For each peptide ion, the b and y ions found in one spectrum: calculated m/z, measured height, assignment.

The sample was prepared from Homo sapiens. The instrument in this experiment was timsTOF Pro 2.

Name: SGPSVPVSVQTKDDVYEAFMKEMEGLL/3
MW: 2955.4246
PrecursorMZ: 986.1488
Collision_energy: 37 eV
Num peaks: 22
410.2177 999 y7++
428.2140 642 b5
431.2500 545 y4
562.2905 519 y5
624.3351 308 b7
691.3331 481 y6
699.3490 605 b14++
748.8832 561 b15++
819.4280 551 y7
830.4149 448 b16++
894.9362 513 b17++
950.4686 470 y8
1003.9889 151 b19++
1069.5092 491 b20++
1097.5370 519 y9
1123.5396 432 y19++
1168.5741 275 y10
1265.1162 567 y22++
1297.6167 443 y11
1328.1195 545 b24++
1356.6302 470 b25++
1358.1664 567 y24++

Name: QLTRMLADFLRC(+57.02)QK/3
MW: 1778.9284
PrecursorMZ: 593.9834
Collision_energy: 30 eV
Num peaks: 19
275.1714 167 y2
352.6972 303 y5++
426.2314 999 y6++
435.2020 239 y3
483.7449 310 y7++
499.2987 235 b4
591.3032 262 y4
595.3235 566 b10++
641.3257 123 y10++
704.3872 239 y5
743.4233 116 b6
769.9001 68 y12++
814.4604 201 b7
817.4187 314 b13++
826.4422 460 y13++
851.4556 222 y6
929.4873 174 b8
966.4825 273 y7
1037.5197 344 y8

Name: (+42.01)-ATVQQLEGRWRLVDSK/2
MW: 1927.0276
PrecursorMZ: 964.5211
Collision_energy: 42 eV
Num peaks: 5
717.4254 758 y6
903.5047 357 y7
1025.5375 375 b9
1116.6272 999 y9
1211.6167 553 b10

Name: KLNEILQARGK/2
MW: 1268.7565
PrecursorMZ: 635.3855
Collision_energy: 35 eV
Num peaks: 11
356.2292 409 b3
485.2718 212 b4
559.3311 371 y5
598.3559 334 b5
672.4152 999 y6
711.4399 683 b6
785.4992 613 y7
839.4985 182 b7
914.5418 152 y8
1028.5847 386 y9
1141.6688 416 y10

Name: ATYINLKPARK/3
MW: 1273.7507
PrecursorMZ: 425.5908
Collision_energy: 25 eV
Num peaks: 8
413.7665 583 y7++
470.3085 672 y8++
471.3038 999 y4
551.8402 833 y9++
599.3987 333 y5
602.3641 677 y10++
712.4828 483 y6
826.5258 727 y7

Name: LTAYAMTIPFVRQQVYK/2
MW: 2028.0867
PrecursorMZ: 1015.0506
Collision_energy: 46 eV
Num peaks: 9
449.2395 672 b4
520.2766 887 b5
665.3617 672 y5
821.4628 448 y6
865.4488 710 b8
1109.5699 430 b10
1164.6525 765 y9
1277.7365 551 y10
1509.8246 999 y12

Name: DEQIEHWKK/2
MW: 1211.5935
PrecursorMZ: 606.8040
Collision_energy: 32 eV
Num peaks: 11
245.0768 539 b2
275.2078 977 y2
373.1354 846 b3
461.2871 875 y3
598.3460 962 y4
727.3886 999 y5
752.3210 780 b6
840.4727 831 y6
938.4003 255 b7
968.5312 539 y7
1066.4952 729 b8

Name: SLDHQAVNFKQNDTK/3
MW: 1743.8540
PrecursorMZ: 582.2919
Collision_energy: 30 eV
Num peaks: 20
248.1605 431 y2
363.1874 743 y3
453.2092 549 b4
477.2303 506 y4
497.7513 999 y8++
581.2678 543 b5
582.8040 949 y10++
605.2889 337 y5
646.8333 868 y11++
715.3628 662 y12++
733.3839 256 y6
749.3577 756 b13++
751.3734 749 b7
772.8762 693 y13++
829.4183 687 y14++
865.4163 206 b8
880.4523 418 y7
994.4952 450 y8
1012.4847 368 b9
1292.6593 493 y11

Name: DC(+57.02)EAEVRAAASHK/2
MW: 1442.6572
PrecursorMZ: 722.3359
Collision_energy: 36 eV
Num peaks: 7
284.1717 999 y2
371.2037 768 y3
839.4846 367 y8
1002.4309 794 b9
1073.4680 768 b10
1160.5001 615 b11
1297.5590 709 b12